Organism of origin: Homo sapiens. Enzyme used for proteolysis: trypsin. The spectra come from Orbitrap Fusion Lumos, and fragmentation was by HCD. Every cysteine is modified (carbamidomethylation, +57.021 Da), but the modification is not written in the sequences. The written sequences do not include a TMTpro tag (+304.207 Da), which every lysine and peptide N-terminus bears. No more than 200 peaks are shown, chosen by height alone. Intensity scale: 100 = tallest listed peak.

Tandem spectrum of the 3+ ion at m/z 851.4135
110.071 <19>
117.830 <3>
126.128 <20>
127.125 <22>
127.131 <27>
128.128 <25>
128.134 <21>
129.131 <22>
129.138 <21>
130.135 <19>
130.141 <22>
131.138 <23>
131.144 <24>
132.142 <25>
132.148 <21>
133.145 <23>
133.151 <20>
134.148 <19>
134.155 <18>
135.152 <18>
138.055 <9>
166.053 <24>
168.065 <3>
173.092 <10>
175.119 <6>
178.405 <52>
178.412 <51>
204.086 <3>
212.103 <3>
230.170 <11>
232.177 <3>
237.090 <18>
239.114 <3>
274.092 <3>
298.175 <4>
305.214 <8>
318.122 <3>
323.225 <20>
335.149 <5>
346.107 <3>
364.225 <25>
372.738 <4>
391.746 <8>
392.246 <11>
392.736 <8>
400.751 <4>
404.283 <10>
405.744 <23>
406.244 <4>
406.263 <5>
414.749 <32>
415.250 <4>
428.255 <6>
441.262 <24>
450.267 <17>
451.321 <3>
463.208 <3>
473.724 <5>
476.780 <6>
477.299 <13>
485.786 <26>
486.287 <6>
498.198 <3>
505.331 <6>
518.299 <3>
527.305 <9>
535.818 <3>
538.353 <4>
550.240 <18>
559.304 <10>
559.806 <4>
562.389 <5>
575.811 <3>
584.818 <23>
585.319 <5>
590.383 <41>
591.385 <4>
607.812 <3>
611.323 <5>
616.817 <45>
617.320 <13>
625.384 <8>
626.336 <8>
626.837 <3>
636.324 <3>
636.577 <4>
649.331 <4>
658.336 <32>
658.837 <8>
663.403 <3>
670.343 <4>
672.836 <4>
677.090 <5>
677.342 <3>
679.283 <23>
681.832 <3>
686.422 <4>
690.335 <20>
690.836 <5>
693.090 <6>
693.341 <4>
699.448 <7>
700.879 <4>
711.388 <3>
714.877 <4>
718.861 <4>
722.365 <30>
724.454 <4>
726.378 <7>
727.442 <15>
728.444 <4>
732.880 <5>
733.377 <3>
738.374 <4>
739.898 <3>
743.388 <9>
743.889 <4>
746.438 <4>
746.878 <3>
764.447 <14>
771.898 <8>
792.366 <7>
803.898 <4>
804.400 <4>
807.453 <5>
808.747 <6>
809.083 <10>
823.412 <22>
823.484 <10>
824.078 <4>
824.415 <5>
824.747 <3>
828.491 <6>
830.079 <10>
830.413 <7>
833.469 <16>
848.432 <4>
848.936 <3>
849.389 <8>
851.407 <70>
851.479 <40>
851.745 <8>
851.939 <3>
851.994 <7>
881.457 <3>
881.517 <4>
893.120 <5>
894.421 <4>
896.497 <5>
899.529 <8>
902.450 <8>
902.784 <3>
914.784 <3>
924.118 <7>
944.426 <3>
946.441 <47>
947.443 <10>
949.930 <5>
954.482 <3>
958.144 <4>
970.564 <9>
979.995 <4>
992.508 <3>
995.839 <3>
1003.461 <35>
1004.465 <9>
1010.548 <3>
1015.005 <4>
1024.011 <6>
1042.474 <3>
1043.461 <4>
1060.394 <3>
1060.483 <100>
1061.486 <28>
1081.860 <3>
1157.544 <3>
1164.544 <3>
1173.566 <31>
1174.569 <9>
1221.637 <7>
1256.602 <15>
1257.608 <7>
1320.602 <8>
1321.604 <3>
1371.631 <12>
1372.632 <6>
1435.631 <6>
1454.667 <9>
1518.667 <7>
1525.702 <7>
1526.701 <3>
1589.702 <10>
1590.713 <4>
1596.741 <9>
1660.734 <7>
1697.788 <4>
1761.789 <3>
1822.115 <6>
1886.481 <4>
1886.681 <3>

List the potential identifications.
TAIHTAAM[+15.9949]DM[+15.9949]LGGPGIESQCR
Assignment confidence: 99%

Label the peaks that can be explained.
Imm-H 110.071
reporter ion 126.128
reporter ion 127.125
reporter ion 127.131
reporter ion 128.128
reporter ion 128.134
reporter ion 129.131
reporter ion 129.138
reporter ion 130.135
reporter ion 130.141
reporter ion 131.138
reporter ion 131.144
reporter ion 132.142
reporter ion 132.148
reporter ion 133.145
reporter ion 133.151
reporter ion 134.148
reporter ion 134.155
reporter ion 135.152
TA internal 173.092
y1 175.119
GGP internal 212.103
HT internal 239.114
tag ion 305.214
y2-NH3 318.122
y2 335.149
b4++ 364.225
b5-H2O++ 405.744
b5-H2O++ 13C 406.244
b1 406.263
b5++ 414.749
b5++ 13C 415.250
b6-H2O++ 441.262
b6++ 450.267
y3 463.208
y8++ 473.724
b7-H2O++ 476.780
b2 477.299
b7++ 485.786
b7++ 13C 486.287
y4 550.240
b8++ 559.304
b8++ 13C 559.806
a3 562.389
b3 590.383
b3 13C 591.385
b9-H2O++ 607.812
b9++ 616.817
b9++ 13C 617.320
y5 679.283
b10++ 690.335
b10++ 13C 690.836
a4 699.448
b4 727.442
b4 13C 728.444
b11++ 746.878
y6 792.366
b13++ 803.898
b13++ 13C 804.400
b5 828.491
p-CH4SO+++ 830.079
p-CH4SO+++ 13C 830.413
y7 849.389
p+++ 851.407
p+++ 13C 851.745
b6-H2O 881.517
b6 899.529
y8 946.441
y8 13C 947.443
b7 970.564
y9 1003.461
y9 13C 1004.465
y10-H2O 1042.474
y10-NH3 1043.461
y10 1060.483
y10 13C 1061.486
y11 1173.566
y11 13C 1174.569
y12-CH4SO 1256.602
y12-CH4SO 13C 1257.608
y12 1320.602
y12 13C 1321.604
y13-CH4SO 1371.631
y13-CH4SO 13C 1372.632
y13 1435.631
y14-CH4SO 1518.667
y15-CH4SO 1589.702
y15-CH4SO 13C 1590.713
y16-CH4SO 1660.734
y17-CH4SO 1761.789

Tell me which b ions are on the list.
b1, b2, b3, b4, b5, b6, b7, b8, b9, b10, b11 and b13.

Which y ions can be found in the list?
y1, y2, y3, y4, y5, y6, y7, y8, y9, y10, y11, y12 and y13.

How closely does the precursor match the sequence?
Expected m/z 851.4124; deviation +1.3 ppm.

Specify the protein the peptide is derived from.
Hydroxysteroid dehydrogenase-like protein 2 (HSDL2, Q6YN16), residues 199 to 219.